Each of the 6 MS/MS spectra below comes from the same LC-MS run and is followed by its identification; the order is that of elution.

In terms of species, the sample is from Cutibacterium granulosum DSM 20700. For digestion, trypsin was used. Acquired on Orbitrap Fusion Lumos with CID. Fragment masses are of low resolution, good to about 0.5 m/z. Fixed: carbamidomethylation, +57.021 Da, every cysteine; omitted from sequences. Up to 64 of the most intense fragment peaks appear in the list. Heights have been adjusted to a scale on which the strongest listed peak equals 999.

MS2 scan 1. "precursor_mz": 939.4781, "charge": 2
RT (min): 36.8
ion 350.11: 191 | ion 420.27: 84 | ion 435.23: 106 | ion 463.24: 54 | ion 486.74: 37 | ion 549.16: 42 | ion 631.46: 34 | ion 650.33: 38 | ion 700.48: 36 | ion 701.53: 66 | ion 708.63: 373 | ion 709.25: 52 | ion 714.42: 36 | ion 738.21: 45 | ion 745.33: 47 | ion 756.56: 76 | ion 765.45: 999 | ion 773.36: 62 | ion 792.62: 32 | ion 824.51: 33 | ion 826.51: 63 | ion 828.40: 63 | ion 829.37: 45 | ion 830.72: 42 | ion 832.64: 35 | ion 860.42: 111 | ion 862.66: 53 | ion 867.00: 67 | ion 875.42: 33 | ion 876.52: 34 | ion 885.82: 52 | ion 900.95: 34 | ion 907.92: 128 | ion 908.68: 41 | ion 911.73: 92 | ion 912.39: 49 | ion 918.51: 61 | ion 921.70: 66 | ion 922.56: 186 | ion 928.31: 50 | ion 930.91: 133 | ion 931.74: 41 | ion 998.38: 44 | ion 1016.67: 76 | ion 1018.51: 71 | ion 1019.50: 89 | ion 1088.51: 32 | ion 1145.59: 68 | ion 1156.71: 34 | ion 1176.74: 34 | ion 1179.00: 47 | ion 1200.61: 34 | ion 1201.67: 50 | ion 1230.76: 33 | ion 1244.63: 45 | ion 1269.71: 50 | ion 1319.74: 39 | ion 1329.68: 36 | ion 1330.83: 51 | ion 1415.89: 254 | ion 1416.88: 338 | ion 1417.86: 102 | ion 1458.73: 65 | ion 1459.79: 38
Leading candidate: YADIPSSQRPLTECLK (high, 90%)
Labelled peaks: 350.11: b3, 420.27: y3, 435.23: a4, 463.24: b4, 650.33: y5, 708.63: y12++, 745.33: y6-H2O, 860.42: y7, 1016.67: y8, 1018.51: b9, 1200.61: a11, 1329.68: b12, 1415.89: y12, 1458.73: b13, 1459.79: b13 isotope

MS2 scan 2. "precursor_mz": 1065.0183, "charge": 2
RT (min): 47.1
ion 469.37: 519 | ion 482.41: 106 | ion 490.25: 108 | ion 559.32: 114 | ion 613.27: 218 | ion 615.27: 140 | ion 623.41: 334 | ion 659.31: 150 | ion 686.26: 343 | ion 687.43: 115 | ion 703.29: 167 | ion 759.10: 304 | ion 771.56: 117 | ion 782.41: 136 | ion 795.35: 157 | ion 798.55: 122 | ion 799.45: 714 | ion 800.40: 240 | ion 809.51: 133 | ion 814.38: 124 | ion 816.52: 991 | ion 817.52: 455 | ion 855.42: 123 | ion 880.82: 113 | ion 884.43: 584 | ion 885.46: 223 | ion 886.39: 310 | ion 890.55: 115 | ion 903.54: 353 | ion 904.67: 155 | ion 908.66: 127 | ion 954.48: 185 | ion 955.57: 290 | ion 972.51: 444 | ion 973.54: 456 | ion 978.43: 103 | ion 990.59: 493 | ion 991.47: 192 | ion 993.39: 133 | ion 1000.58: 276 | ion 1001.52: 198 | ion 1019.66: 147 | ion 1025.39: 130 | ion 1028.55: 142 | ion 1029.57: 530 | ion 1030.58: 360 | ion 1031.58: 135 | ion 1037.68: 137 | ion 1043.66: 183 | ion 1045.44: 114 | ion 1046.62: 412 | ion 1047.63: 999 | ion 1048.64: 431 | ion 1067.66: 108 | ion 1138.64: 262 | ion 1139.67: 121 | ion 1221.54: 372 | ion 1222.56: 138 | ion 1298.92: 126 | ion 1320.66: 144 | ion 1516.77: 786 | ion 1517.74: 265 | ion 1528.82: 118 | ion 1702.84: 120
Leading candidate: LAEIADPVVSSYPEVSCHR (very high, 99%)
Labelled peaks: 559.32: y4, 613.27: b6, 759.10: y13++, 809.51: b8, 816.52: y14++, 884.43: y7, 885.46: y7 isotope, 890.55: b9-H2O, 908.66: b9 or y16++, 1047.63: y8, 1048.64: y8 isotope, 1221.54: y10, 1222.56: y10 isotope, 1320.66: y11, 1516.77: y13, 1517.74: y13 isotope, 1702.84: y15

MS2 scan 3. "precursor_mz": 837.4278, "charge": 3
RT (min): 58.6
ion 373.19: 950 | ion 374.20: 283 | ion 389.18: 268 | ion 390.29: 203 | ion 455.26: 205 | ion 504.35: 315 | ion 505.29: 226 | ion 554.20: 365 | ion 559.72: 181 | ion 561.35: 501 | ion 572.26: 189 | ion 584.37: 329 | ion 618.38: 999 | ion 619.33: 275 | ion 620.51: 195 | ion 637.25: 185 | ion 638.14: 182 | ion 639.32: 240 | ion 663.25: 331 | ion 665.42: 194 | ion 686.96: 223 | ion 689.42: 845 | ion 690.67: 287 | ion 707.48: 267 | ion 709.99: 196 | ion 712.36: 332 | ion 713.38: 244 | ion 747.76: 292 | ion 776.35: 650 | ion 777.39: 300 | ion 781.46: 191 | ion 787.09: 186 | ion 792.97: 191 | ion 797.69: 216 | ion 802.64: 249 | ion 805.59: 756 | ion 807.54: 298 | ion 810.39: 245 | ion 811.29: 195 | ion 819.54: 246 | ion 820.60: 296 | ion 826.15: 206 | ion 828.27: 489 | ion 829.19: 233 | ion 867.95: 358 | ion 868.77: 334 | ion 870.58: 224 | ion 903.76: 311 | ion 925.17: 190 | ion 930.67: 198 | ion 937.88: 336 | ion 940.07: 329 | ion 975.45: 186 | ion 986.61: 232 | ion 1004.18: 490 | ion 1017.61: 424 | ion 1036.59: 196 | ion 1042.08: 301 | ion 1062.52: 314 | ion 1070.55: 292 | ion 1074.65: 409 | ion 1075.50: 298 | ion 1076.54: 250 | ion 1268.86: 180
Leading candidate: AQIAAEQGTGPVAQIEGISAGGMPTR (high, 90%)
Labelled peaks: 373.19: y3, 374.20: y3 isotope, 455.26: b5, 504.35: y4, 561.35: y5, 584.37: b6, 618.38: y6, 619.33: y6 isotope, 689.42: y7, 712.36: b7, 776.35: y8, 777.39: y8 isotope, 802.64: b17-H2O++, 867.95: b18++, 870.58: b9, 1004.18: b22++

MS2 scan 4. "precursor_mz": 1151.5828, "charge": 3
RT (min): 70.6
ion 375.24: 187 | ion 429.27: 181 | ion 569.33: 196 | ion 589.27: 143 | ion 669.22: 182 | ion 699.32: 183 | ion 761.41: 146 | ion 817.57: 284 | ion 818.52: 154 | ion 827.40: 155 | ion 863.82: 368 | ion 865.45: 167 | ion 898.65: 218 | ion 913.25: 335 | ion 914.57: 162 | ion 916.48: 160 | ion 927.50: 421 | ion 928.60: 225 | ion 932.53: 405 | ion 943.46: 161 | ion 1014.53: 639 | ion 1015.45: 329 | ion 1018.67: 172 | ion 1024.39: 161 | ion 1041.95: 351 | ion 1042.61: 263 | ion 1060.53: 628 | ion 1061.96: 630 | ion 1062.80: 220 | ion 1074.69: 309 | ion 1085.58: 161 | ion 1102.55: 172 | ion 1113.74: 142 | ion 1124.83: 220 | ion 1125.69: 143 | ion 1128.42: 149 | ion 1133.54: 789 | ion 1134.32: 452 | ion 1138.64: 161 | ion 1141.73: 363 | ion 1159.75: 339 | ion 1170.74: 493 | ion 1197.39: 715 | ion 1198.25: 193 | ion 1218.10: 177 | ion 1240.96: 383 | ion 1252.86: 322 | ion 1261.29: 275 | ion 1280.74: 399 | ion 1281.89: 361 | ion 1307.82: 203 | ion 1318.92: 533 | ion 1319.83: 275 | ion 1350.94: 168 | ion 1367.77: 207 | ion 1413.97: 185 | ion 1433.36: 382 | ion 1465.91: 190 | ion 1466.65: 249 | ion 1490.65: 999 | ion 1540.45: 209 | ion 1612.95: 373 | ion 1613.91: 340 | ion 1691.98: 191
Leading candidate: GAVFVDDLDQVPDGSLVIFSAHGVSPQVQQEAK (very high, 99%)
Labelled peaks: 375.24: b4, 589.27: b6, 817.57: b8, 818.52: b8 isotope, 863.82: y16++, 913.25: y17++, 914.57: b9-H2O, 927.50: y8, 928.60: y8 isotope, 932.53: b9, 1014.53: y9, 1015.45: y9 isotope, 1041.95: y20++, 1042.61: b10-H2O, 1060.53: b10, 1113.74: y10, 1138.64: y22-H2O++, 1159.75: b11, 1170.74: y11, 1197.39: y23++, 1261.29: y24++, 1307.82: y12, 1318.92: y25++, 1465.91: y14, 1490.65: y28++, 1612.95: y15, 1613.91: y15 isotope

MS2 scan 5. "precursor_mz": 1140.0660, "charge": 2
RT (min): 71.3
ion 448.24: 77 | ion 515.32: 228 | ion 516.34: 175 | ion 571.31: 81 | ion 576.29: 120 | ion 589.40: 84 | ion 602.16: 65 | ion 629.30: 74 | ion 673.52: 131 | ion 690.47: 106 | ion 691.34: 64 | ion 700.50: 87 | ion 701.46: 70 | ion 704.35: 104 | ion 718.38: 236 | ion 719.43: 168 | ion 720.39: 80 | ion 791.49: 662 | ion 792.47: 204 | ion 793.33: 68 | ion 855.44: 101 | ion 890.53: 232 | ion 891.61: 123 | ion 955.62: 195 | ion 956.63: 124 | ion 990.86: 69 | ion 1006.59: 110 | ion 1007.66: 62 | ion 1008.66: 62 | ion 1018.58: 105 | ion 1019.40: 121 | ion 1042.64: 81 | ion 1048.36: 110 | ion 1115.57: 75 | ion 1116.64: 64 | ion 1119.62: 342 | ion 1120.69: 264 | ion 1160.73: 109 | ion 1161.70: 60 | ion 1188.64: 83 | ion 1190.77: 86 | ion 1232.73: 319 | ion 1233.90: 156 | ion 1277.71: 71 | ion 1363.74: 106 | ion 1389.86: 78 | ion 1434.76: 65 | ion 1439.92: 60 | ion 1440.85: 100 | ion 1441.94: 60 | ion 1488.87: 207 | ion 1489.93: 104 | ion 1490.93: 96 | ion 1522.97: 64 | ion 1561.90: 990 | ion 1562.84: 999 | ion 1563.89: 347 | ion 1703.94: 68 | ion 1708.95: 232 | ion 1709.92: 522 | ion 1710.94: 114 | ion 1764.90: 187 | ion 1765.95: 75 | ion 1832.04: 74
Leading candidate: IAEAWFPTMITQVSQQSADR (very high, 99%)
Labelled peaks: 448.24: y4, 571.31: b5, 576.29: y5, 673.52: y12-H2O++, 690.47: a6, 700.50: b6-H2O, 704.35: y6, 718.38: b6, 791.49: y7, 792.47: y7 isotope, 890.53: y8, 891.61: y8 isotope, 1018.58: y9, 1048.36: y18++, 1119.62: y10, 1120.69: y10 isotope, 1160.73: b10, 1161.70: b10 isotope, 1232.73: y11, 1233.90: y11 isotope, 1363.74: y12, 1389.86: b12, 1488.87: b13, 1489.93: b13 isotope, 1561.90: y14, 1562.84: y14 isotope, 1703.94: b15, 1708.95: y15, 1832.04: b16

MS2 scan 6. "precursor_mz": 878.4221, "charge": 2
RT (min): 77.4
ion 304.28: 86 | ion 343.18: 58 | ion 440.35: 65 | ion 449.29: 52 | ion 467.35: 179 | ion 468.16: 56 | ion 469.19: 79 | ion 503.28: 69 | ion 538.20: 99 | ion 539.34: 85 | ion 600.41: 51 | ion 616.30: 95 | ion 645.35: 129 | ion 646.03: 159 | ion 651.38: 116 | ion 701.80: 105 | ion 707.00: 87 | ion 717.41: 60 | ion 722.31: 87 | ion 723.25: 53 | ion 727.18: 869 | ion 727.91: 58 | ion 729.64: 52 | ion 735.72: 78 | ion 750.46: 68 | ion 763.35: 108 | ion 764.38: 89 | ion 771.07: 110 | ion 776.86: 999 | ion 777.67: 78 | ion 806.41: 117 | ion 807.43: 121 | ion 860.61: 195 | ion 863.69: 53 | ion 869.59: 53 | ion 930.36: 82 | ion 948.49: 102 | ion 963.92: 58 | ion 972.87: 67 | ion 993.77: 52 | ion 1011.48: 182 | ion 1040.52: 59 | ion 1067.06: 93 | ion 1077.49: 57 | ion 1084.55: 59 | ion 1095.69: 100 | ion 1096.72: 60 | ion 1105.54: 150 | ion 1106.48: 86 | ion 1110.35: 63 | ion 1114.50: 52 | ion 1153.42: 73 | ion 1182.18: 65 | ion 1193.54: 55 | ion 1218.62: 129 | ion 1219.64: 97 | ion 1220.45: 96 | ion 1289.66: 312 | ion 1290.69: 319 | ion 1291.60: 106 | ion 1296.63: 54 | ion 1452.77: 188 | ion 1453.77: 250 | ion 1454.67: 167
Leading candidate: [Gln->pyro-Glu]-QAHEQSVGGEVLAYVW (very high, 99%)
Labelled peaks: 304.28: y2, 467.35: y3, 468.16: y3 isotope, 538.20: y4, 651.38: y5, 727.18: b14++, 750.46: y6, 763.35: b7, 776.86: b15++, 869.59: p-H2O++, 1077.49: a11, 1105.54: b11, 1106.48: b11 isotope, 1218.62: b12, 1219.64: b12 isotope, 1289.66: b13, 1290.69: y12-NH3, 1291.60: y12-NH3 isotope, 1452.77: b14